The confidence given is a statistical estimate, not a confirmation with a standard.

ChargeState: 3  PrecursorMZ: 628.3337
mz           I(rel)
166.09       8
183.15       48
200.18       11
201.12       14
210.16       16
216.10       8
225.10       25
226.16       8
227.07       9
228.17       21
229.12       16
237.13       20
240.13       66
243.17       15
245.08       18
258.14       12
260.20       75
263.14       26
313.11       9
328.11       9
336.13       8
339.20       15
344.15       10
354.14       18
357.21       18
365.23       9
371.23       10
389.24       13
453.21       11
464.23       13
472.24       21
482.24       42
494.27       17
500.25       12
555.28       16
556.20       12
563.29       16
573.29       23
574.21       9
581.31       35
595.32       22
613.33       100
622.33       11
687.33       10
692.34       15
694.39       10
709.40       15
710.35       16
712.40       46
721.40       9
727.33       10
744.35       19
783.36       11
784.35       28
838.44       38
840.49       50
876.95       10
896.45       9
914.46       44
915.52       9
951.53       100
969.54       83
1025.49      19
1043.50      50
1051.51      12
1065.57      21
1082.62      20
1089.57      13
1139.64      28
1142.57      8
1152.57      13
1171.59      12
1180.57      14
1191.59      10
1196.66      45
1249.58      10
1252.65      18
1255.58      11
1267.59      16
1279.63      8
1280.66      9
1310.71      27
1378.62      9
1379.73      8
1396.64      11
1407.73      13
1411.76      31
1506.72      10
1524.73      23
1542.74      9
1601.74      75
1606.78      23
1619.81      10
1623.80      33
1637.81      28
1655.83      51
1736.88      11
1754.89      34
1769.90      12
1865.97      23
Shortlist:
#1 KVEDTNGGIEKVHSEKL [0.99]
Chemical formula: C80H135N23O29; Theoretical neutral mass: 1881.9796 Da; Error: -0.2 ppm; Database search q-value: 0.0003; Protein: WD_REPEATS_REGION domain-containing protein (pwp-1, Q9NAQ2); Residues: 406-422; Organism: Caenorhabditis elegans
Matched peaks:
200.18: a2
201.12: internal VE-CO
210.16: b2-H2O
216.10: internal TN
225.10: internal HS
227.07: internal ED-H2O
228.17: b2
229.12: internal VE
237.13: internal VH
240.13: internal EK-H2O
243.17: y2-NH3
245.08: internal ED
258.14: internal EK
260.20: y2
336.13: internal HSE-H2O
339.20: b3-H2O
344.15: internal VED
354.14: internal HSE
357.21: b3
365.23: internal KVH
371.23: y3-H2O
389.24: y3
453.21: internal VHSE
472.24: b4
482.24: internal HSEK
494.27: internal EKVH
555.28: b5-H2O
573.29: b5
595.32: y5-H2O
613.33: y5
622.33: precursor-H2O+++
687.33: b6
694.39: y6-H2O
712.40: y6
727.33: b7-NH3
744.35: b7
783.36: b8-H2O
784.35: b8-NH3
840.49: y7
896.45: b9-H2O
914.46: b9
951.53: y8-H2O
969.54: y8
1025.49: b10-H2O
1043.50: b10
1082.62: y9
1139.64: y10
1171.59: b11
1196.66: y11
1252.65: b12-H2O
1310.71: y12
1379.73: a13
1407.73: b13
1411.76: y13
1606.78: b15-NH3
1623.80: b15
1637.81: y15-H2O
1655.83: y15
1736.88: y16-H2O
1754.89: y16

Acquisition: The analysed material came from Caenorhabditis elegans. Recorded for this sample: strain: syp-4::ha(ie29); gfp::cosa-1(meIs8); genotype: HA-tagged SYP-4, GFP-tagged COSA-1; material: meiotic nuclei from germline; time: young adult (48 hours after L1); medium: peptone-enriched nematode growth medium with E. coli OP50; treatment: bait: anti-HA antibody (SYP-4::HA); extract: anti-HA immunoprecipitation, in-gel digestion. Digestion was done with chymotrypsin.